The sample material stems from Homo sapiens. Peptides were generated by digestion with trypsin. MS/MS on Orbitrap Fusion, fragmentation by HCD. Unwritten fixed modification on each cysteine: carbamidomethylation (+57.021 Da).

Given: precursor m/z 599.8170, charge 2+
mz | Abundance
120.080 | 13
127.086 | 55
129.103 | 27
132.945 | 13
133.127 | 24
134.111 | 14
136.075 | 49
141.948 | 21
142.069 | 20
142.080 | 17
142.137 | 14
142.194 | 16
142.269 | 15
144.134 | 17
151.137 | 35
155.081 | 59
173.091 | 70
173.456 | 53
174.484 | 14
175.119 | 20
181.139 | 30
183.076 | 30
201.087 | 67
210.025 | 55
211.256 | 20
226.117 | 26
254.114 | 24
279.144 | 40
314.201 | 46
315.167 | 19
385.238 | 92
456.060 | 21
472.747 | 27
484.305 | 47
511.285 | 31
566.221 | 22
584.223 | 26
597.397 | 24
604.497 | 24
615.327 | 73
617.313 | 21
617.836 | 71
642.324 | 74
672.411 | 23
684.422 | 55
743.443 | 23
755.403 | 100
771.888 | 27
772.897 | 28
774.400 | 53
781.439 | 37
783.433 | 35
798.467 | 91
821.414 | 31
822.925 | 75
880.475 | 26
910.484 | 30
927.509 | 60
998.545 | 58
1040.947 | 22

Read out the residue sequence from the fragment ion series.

Precursor m/z 599.8170, charge 2+, neutral mass 1197.619 Da.

y ladder (C-terminus first), start = water + proton (19.018):
y1 151.137: +132.119 = K(+4.03)
y2 314.201: +163.064 = Y
y3 385.238: +71.037 = A
y4 484.305: +99.067 = V
y6 684.422: +200.117 = perhaps L/I + S, or T + V (order unknown)
y7 798.467: +114.045 = N
y8 927.509: +129.042 = E
y9 998.545: +71.036 = A
Mass difference, last y ion to MH+: 200.08 = perhaps A + E (order unknown)

What the steps support is [200.08]AEN[200.117]VAYK(+4.03); they leave the rest open.

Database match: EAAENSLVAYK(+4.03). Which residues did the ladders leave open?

EA accounts for the 200.08 gap (calc. 200.080).
SL accounts for the 200.117 gap (calc. 200.116).
Calculated mass 1197.618 Da; observed 1197.619 Da.

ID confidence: 99%
Peak assignments:
y3: 385.238
y7: 798.467
a2: 173.091
b2: 201.087
y8: 927.509
y9: 998.545
y6: 684.422
imm(Y): 136.075
y4: 484.305
y2: 314.201
y7-NH3: 781.439
y1: 151.137
y8-NH3: 910.484
b2-H2O: 183.076
y1-H2O: 133.127
b3-H2O: 254.114
internal NSL: 315.167
y1-NH3: 134.111